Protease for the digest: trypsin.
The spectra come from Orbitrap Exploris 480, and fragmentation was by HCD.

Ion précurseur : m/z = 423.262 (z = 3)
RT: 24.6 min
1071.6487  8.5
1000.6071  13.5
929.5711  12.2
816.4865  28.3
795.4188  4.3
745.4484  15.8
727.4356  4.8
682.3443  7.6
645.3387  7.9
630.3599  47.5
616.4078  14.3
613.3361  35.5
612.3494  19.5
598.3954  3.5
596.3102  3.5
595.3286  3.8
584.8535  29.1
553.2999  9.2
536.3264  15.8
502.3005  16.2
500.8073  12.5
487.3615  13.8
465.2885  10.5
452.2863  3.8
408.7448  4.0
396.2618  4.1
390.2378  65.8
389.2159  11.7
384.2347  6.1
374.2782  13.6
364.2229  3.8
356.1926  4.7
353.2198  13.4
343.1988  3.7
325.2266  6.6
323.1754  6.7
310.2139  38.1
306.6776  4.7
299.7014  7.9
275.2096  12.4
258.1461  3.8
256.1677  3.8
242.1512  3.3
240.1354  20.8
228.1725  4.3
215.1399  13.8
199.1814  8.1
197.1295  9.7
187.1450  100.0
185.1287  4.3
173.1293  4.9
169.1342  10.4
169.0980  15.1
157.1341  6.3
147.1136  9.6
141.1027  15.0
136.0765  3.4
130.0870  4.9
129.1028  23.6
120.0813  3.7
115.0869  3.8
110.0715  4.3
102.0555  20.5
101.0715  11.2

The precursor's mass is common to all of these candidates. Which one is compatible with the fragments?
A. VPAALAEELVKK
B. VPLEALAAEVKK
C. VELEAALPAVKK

Chosen: A (VPAALAEELVKK).

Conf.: firm
Peak assignments: 390.2378 [y(11)^3+], 584.8535 [y(11)^2+], 816.4865 [y(7)], 129.1028 [y(1)-18], 240.1354 [int PAA], 102.0555 [Imm-E], 536.3264 [y(10)^2+], 745.4484 [y(6)], 616.4078 [y(5)], 487.3615 [y(4)], 374.2782 [y(3)], 1000.6071 [y(9)], 353.2198 [int PAAL], 500.8073 [y(9)^2+], 275.2096 [y(2)], 929.5711 [y(8)], 465.2885 [y(8)^2+], 169.1342 [a(2)], 197.1295 [b(2)], 147.1136 [y(1)], 553.2999 [int PAALAE], 1071.6487 [y(10)], 299.7014 [y(5)-18^2+], 130.0870 [y(1)-17], 727.4356 [y(6)-18], 408.7448 [y(7)^2+], 256.1677 [int AAL], 364.2229 [y(6)-18^2+], 452.2863 [b(5)], 598.3954 [y(5)-18]